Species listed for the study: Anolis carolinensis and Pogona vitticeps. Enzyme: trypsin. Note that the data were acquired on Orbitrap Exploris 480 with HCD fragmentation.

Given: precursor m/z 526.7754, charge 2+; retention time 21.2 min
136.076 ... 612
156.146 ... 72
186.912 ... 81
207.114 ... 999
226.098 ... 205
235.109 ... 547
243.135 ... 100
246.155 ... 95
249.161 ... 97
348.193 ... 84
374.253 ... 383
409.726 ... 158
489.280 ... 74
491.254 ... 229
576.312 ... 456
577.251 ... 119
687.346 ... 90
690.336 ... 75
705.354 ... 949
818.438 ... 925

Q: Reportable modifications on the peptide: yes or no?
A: No modification to report.

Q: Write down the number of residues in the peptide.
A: It contains 9 residues.

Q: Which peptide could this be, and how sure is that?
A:
1) AYLESDARK - 99%

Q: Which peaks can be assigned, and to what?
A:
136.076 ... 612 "imm(Y)"
156.146 ... 72 "n/a"
186.912 ... 81 "n/a"
207.114 ... 999 "a2"
226.098 ... 205 "n/a"
235.109 ... 547 "b2"
243.135 ... 100 "LE internal"
246.155 ... 95 "n/a"
249.161 ... 97 "n/a"
348.193 ... 84 "b3"
374.253 ... 383 "y3"
409.726 ... 158 "y7(2+)"
489.280 ... 74 "y4"
491.254 ... 229 "y8(2+)"
576.312 ... 456 "y5"
577.251 ... 119 "n/a"
687.346 ... 90 "y6-H2O"
690.336 ... 75 "n/a"
705.354 ... 949 "y6"
818.438 ... 925 "y7"

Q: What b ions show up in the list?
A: b2 and b3.